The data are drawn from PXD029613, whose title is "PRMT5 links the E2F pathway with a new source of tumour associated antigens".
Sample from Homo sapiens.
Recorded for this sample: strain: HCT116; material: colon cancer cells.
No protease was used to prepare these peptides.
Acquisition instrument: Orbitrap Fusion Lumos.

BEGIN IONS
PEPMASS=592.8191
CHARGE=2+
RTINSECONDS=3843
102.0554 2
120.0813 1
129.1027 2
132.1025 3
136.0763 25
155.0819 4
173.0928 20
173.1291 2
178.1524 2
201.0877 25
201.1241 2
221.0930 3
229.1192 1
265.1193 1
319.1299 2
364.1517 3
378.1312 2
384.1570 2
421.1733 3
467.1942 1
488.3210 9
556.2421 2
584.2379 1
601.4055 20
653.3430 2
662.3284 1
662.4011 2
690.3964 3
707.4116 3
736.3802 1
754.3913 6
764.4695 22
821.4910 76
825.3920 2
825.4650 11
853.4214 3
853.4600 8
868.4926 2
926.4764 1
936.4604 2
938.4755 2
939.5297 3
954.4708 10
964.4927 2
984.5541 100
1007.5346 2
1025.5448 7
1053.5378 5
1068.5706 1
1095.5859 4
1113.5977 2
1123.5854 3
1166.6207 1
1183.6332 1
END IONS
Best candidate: AEYGYIRTVL
Reliability: 99%
Also possible: -
Elemental formula: C55H85N13O16 | Theoretical neutral mass: 1183.6237 Da | Share of listed intensity explained: 83% | Bond coverage: 9 of 9 | Organism: Homo sapiens
Peak annotations: 102.0554 immonium E, 132.1025 y(1), 136.0763 immonium Y, 173.0928 a(2), 173.1291 internal TV-CO, 201.0877 b(2), 201.1241 internal TV, 221.0930 internal YG, 364.1517 b(3), 384.1570 internal YGY, 421.1733 b(4), 488.3210 y(4), 556.2421 a(5), 584.2379 b(5), 601.4055 y(5), 764.4695 y(6), 821.4910 y(7), 853.4214 b(7), 926.4764 a(8), 936.4604 b(8)-H2O, 954.4708 b(8), 984.5541 y(8), 1025.5448 a(9), 1053.5378 b(9), 1095.5859 y(9)-H2O, 1113.5977 y(9)